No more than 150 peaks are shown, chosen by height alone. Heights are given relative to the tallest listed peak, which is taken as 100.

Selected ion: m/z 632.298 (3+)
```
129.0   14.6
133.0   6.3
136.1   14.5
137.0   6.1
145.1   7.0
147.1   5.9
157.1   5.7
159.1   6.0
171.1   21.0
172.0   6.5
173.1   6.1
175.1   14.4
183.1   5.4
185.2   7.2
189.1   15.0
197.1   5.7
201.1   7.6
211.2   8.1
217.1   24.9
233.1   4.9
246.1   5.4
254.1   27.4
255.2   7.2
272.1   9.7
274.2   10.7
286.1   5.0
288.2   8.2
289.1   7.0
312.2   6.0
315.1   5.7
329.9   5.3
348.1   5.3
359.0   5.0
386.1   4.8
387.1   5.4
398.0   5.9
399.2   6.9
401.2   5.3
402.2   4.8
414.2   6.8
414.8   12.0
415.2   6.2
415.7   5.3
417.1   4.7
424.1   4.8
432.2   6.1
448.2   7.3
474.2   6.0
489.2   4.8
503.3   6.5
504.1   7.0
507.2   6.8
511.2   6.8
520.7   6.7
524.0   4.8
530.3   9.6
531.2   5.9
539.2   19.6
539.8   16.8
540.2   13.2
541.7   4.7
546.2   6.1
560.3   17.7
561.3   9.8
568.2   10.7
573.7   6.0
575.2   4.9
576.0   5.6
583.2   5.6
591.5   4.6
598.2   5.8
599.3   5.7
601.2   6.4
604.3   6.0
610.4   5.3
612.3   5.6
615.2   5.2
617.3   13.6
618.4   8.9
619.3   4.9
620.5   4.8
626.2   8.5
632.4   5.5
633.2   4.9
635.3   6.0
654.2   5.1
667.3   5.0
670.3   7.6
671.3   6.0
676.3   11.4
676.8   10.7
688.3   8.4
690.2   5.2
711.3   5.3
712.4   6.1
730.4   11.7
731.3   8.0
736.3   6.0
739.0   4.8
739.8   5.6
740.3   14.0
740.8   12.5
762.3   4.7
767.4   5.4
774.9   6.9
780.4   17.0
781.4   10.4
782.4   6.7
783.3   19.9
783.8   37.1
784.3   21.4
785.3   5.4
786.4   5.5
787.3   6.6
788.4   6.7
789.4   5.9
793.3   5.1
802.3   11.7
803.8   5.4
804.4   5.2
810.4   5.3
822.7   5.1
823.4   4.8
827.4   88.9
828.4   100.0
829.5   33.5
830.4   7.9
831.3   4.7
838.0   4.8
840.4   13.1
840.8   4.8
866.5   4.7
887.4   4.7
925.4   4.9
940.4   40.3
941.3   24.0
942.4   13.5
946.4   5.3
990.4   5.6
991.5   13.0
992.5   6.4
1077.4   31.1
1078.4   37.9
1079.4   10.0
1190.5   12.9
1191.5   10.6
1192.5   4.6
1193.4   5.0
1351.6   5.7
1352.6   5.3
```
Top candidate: TDLSGAC[Carbamidomethyl]LHC[Carbamidomethyl]SYELIR
Reliability: 0.98
PTMs: carbamidomethylation on C7 and carbamidomethylation on C10
Bonds covered: 12 of 15
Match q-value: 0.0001
Observed mass: 1893.872 Da
Matched peaks: y7+ at 940.4; y13++ at 783.8; y8+ at 1077.4; b2+ at 217.1; y7+ isotope at 941.3; y8++ at 539.2; y14+++ at 560.3; y6+ at 780.4; a2+ at 189.1; imm(Y) at 136.1; y1+ at 175.1; y12++ at 740.3; y14++ at 840.4; y9+ at 1190.5; y10++ or y5-NH3+ at 676.3; y9+ isotope at 1191.5; y6+ isotope at 781.4; y4+ at 530.3; precursor-H2O+++ at 626.2; y2+ at 288.2; b4-H2O+ at 399.2; b5+ at 474.2; y1-H2O+ at 157.1; y3+ at 401.2; y11++ at 711.3; b4+ at 417.1

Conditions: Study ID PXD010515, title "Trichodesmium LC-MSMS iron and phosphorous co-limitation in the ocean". Species of origin: Trichodesmium erythraeum IMS101. The sample: strain: IMS101. enzyme=trypsin. Instrument: Orbitrap Fusion. Fragment masses are of low resolution, good to about 0.5 m/z.